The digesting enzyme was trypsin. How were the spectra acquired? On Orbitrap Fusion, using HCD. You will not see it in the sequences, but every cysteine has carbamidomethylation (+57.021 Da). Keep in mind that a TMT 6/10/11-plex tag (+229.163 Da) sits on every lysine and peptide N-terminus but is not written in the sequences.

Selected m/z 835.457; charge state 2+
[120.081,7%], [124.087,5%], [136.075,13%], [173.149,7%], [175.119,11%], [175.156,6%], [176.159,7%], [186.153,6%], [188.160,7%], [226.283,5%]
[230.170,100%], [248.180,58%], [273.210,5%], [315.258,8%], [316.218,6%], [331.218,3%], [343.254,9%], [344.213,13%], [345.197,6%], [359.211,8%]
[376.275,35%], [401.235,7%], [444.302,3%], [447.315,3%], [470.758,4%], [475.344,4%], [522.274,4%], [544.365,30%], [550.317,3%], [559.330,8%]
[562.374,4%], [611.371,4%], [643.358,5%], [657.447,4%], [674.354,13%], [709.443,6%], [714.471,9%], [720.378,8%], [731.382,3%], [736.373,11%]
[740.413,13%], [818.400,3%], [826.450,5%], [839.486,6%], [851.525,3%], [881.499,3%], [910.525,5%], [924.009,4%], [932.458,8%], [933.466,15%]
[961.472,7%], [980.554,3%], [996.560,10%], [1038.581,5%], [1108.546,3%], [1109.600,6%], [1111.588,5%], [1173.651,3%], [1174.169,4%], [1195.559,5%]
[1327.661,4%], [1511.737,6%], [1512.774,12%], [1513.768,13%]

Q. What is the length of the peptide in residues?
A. It has 11 residues.

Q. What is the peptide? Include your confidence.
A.
  LTDN[Deamidated]GTEFSVK: 0.99

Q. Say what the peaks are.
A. cleaved tag at 230.170; y1 at 376.275; y3-H2O at 544.365; a7 at 933.466; b4 at 674.354; y7 at 996.560; b1 at 343.254; b3 at 559.330; a1 at 315.258; b7 at 961.472; imm(F) at 120.081; y4 at 709.443; y8 at 1111.588; b9 at 1195.559; prec-H2O++ at 826.450; y3 at 562.374; y10 at 1327.661; y2 at 475.344; b5 at 731.382; b8 at 1108.546; b2 at 444.302

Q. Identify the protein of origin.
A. Kinesin-like protein KIF11 (KIF11, P52732), residues 147 to 157.

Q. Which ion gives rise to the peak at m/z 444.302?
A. For m/z 444.302, the assignment is b2: the first 2 residues (LT), charge 1+.

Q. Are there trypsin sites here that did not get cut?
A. No, none.

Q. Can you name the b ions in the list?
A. b1, b2, b3, b4, b5, b7, b8 and b9.